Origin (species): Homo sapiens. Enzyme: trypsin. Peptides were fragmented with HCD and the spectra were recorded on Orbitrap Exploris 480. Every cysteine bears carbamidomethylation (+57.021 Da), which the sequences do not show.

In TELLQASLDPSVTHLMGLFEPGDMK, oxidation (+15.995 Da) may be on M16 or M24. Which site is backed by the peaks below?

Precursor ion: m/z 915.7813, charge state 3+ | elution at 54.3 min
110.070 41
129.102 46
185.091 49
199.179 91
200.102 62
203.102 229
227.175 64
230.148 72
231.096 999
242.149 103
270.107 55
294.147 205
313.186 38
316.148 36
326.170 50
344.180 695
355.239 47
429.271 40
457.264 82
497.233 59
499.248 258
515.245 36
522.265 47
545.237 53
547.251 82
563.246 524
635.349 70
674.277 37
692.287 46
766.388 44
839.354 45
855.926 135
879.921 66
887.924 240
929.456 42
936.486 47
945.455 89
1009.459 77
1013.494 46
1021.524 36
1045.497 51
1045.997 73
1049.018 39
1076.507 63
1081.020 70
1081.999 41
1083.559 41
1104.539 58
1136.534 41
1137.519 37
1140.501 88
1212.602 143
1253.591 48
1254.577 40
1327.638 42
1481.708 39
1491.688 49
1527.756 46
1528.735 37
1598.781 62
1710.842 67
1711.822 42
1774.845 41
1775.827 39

The site that agrees with y2 at 294.147, y5 at 563.246 and y9 at 1009.459 is M24 and not M16. Result: site M24, TELLQASLDPSVTHLMGLFEPGDM[Oxidation]K.

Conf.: 0.99
Ions assigned:
231.096,b2
344.180,b3
563.246,y5
499.248,y5-64
887.924,y16^2+
203.102,a2
294.147,y2
855.926,y16-64^2+
242.149,internal LQ
199.179,internal LL-28
1140.501,y10
457.264,b4
1009.459,y9
1045.997,y19^2+ isotope
230.148,y2-64
1081.020,y20^2+
635.349,internal PSVTHL
1710.842,y16-64
227.175,internal LL
1076.507,y10-64
200.102,internal QA
270.107,internal PGD
545.237,y5-18
1045.497,y19^2+
326.170,b3-18
1491.688,y13
185.091,internal PS
1253.591,y11
522.265,internal PSVTH
1013.494,y19-64^2+
692.287,y6
129.102,y1-18
839.354,y7
1136.534,y21-17^2+
110.070,immonium H
1774.845,y16
429.271,a4
1049.018,y20-64^2+
313.186,internal LQA
674.277,y6-18
316.148,internal SLD